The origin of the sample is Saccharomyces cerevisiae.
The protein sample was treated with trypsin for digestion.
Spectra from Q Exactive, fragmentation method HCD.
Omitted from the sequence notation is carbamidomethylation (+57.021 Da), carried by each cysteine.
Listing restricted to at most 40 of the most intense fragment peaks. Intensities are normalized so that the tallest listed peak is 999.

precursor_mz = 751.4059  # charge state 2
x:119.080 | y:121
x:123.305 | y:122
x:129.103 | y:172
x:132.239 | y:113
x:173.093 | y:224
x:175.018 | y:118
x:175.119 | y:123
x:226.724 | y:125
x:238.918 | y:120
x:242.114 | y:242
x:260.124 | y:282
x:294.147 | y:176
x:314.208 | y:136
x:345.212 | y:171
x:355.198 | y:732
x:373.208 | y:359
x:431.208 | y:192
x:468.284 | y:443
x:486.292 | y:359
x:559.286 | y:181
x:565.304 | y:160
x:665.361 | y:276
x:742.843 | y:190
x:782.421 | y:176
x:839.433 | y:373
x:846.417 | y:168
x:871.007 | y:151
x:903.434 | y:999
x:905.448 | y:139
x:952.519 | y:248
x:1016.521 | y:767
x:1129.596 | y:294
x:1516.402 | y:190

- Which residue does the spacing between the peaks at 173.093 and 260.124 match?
  The gap equals 87.031 and corresponds to serine (S), which has a residue mass of 87.032.

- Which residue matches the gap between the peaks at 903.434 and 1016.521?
  For a gap of 113.087, the match is leucine or isoleucine (L/I), with residue mass 113.084.

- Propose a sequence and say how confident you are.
  TASIIIGNSTLHM(+15.99)K
Reliability: near certain

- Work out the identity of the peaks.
  294.147 y2, 431.208 y3, 846.417 y7, 903.434 y8, 1016.521 y9, 1129.596 y10, 565.304 y10^2, 665.361 y12^2, 173.093 b2, 260.124 b3, 373.208 b4, 486.292 b5, 129.103 y1-H2O, 839.433 y8-CH4SO, 952.519 y9-CH4SO, 242.114 b3-H2O, 355.198 b4-H2O, 468.284 b5-H2O, 345.212 a4, 314.208 int SII

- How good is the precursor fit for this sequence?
  Calculation gives m/z 751.4058, hence an error of +0.2 ppm.

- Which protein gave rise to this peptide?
  Antiviral helicase SKI2 (SKI2, P35207), residues 1254 to 1267.

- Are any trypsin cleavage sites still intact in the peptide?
  Missed cleavages: none.